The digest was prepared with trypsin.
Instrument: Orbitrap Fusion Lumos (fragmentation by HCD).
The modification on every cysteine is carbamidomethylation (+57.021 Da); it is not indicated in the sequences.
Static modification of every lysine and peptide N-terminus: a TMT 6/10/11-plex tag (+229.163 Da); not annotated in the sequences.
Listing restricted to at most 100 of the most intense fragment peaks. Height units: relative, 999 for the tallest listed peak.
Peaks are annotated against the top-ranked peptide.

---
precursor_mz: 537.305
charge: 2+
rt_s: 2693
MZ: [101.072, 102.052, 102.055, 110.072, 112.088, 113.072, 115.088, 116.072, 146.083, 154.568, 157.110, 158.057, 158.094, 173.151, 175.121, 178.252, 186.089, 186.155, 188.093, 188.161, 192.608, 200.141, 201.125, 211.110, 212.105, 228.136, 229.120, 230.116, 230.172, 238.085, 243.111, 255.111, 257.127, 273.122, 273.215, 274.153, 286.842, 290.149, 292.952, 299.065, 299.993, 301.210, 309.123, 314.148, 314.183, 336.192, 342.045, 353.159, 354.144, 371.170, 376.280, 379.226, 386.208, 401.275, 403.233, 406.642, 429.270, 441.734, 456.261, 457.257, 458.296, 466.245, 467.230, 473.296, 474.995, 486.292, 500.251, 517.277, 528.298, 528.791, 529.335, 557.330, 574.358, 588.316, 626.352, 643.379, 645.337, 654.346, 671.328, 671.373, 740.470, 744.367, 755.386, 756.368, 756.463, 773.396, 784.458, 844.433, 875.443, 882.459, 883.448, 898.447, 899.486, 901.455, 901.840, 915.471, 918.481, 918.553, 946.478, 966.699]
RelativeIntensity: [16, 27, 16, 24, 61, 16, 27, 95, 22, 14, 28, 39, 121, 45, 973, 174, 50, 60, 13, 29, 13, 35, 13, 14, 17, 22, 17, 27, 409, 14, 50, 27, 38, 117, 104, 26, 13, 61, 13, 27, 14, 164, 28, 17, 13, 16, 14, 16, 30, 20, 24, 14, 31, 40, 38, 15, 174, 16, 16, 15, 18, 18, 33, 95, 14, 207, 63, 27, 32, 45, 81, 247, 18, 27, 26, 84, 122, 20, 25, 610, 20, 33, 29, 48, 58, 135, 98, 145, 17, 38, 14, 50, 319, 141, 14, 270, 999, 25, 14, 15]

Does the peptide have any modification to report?
No, none.

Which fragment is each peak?
y1 at 175.121, b5 at 671.373, tag ion at 230.172, b7 at 899.486, b4 at 557.330, b3 at 486.292, b2 at 429.270, b1 at 301.210, y7 at 773.396, y6 at 645.337, y1-NH3 at 158.094, y2-NH3 at 273.122, a1 at 273.215, b6 at 784.458, a5 at 643.379, a4 at 529.335, y4-NH3 at 500.251, immonium R-NH3 at 112.088, y2 at 290.149, a6 at 756.463, internal GAN at 243.111, internal QG at 186.089, y7-NH3 at 756.368, prec-NH3²⁺ at 528.791, a2 at 401.275, internal QGA at 257.127, b7-NH3 at 882.459, y3 at 403.233, internal NI-CO at 200.141, prec-H2O²⁺ at 528.298, y3-NH3 at 386.208, y7-H2O at 755.386, y1-H2O at 157.110, y4 at 517.277, y5 at 588.316, internal NI at 228.136, internal QGAN at 371.170, b5-NH3 at 654.346, a3 at 458.296, internal ID at 229.120, immonium Q at 101.072, internal ID-CO at 201.125

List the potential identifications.
AQGANIDR
P(correct): 0.99